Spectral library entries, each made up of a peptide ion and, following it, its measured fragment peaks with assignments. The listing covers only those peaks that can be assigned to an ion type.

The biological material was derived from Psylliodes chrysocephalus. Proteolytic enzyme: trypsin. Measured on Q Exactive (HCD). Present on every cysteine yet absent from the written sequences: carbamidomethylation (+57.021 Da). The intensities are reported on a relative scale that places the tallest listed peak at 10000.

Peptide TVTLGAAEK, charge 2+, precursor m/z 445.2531
72.08(1326) immonium V
74.06(443) a1
84.04(742) immonium E-H2O
84.08(926) immonium K-NH3
86.10(6294) immonium L/I
102.06(583) immonium E
129.10(1781) y1-H2O
130.09(480) y1-NH3
147.11(1300) y1
173.13(10000) a2
187.14(613) internal TL-CO
197.13(449) internal TL-H2O
201.12(2791) b2
215.14(1333) internal TL
258.14(573) y2-H2O
276.16(526) y2
475.25(1241) y5
588.34(435) y6
689.38(2059) y7
Confidence: 0.99

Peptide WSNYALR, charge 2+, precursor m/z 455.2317
86.10(4141) immonium L/I
136.08(1088) immonium Y
159.09(10000) immonium W
175.12(2051) y1
246.12(649) a2
274.12(752) b2
288.20(1107) y2
359.24(2065) y3
371.13(541) b3-NH3
446.72(1318) parent-NH3²⁺
522.30(1803) y4
636.34(2808) y5
723.38(3733) y6
Confidence: 0.99

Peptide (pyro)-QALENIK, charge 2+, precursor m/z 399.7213
84.08(600) immonium K-NH3
86.10(10000) immonium L/I
102.06(422) immonium E
129.10(832) y1-H2O
130.09(708) y1-NH3
147.11(2037) y1
155.08(1613) a2
183.08(944) b2
243.13(519) internal LE
244.09(467) internal EN
260.20(1102) y2
296.16(386) b3
308.69(1066) y5²⁺
374.24(1294) y3
485.27(945) y4-H2O
503.28(1798) y4
616.37(429) y5
Confidence: 0.99